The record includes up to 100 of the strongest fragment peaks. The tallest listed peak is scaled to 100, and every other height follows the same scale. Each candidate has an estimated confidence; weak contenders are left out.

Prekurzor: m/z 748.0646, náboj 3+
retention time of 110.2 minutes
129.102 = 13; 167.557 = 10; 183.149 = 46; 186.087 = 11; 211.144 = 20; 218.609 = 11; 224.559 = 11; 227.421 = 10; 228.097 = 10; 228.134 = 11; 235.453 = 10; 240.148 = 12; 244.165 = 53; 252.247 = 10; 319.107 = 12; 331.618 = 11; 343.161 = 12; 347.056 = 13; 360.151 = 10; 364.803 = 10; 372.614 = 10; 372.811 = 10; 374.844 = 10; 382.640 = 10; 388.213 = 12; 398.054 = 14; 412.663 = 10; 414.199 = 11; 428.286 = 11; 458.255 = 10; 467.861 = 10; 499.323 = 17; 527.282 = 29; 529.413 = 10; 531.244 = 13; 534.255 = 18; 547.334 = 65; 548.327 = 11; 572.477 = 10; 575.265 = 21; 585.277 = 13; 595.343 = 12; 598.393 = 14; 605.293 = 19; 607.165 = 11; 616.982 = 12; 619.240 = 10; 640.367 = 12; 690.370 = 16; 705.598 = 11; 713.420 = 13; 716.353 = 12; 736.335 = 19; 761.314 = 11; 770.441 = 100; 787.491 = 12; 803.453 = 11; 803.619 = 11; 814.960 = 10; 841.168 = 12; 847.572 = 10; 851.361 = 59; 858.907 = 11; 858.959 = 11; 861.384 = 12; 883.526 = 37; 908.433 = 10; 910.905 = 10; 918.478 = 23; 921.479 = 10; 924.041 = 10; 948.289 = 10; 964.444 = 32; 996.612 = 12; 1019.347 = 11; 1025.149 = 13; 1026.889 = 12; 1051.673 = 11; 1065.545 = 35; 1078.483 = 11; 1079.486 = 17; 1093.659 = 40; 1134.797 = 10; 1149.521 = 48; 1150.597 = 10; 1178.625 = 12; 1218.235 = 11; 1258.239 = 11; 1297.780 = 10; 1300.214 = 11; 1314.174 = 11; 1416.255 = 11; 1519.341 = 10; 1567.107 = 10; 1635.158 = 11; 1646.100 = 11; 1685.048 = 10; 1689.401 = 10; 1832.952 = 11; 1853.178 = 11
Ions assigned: 244.17 -> y2, 428.29 -> y4, 499.32 -> y5, 598.39 -> y6, 713.42 -> y7, 770.44 -> y8, 883.53 -> y9, 996.61 -> y10, 1093.66 -> y11, 547.33 -> y11++, 534.26 -> b4, 605.29 -> b5, 736.34 -> b6, 851.36 -> b7, 964.44 -> b8, 1078.48 -> b9, 1149.52 -> b10, 575.27 -> b10++, 129.10 -> y1-H2O, 343.16 -> int DIN, 414.20 -> int DINA, 595.34 -> int PLLGDV
Possible peptides:
- KFEEAMDINAPLLGDVAALPK (0.99)
Chemical formula: C101H164N24O31S | Precursor mass error: +0.2 ppm | Share of listed intensity explained: 40% | Observed mass: 2241.172 Da

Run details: The sample was obtained from Chlamydomonas reinhardtii. Experimental condition: material: soluble secretome of mating gametes; extract: SDS-PAGE gel slice, tryptic digest. The enzyme used for digestion was trypsin. The peptides were measured on Orbitrap Fusion.